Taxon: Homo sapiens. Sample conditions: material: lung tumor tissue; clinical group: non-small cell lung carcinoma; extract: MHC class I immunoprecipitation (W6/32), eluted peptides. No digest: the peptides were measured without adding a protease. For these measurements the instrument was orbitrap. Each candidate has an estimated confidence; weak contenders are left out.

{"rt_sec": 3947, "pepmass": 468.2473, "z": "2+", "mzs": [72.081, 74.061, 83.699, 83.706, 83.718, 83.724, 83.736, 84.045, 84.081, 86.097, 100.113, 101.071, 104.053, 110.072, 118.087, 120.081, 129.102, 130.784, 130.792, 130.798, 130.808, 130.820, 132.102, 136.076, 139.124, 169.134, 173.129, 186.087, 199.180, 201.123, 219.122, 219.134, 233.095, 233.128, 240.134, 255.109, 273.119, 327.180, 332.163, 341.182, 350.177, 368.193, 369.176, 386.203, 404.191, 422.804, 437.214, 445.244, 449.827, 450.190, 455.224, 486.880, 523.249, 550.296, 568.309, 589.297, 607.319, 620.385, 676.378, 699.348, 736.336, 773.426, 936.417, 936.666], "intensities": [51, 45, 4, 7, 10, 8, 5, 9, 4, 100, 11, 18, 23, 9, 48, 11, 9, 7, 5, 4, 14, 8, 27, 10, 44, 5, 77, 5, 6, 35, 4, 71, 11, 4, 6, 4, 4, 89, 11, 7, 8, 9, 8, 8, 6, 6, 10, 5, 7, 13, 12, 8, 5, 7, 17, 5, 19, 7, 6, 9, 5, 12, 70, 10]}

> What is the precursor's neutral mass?
The neutral mass is 934.480 Da, from (m/z − 1.00728) × 2.

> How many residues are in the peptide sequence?
The peptide is 9 residues long.

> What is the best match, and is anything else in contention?
SLQGSIMTV, secure

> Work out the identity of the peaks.
72.08,imm(V)
74.06,imm(T)
84.05,imm(Q-NH3)
86.10,imm(L/I)
101.07,imm(Q)
104.05,imm(M)
118.09,y1
173.13,a2
186.09,internal-QG
201.12,b2
219.13,y2
233.10,internal-MT
255.11,internal-QGS-H2O
273.12,internal-QGS
332.16,y3-H2O
350.18,y3
368.19,b4-H2O
369.18,b4-NH3
386.20,b4
445.24,y4-H2O
455.22,b5-H2O
550.30,y5
568.31,b6-H2O
589.30,y6-H2O
607.32,y6
699.35,b7-H2O

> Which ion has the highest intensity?
Peak m/z 86.097 -> imm(L/I): the immonium ion of leucine or isoleucine.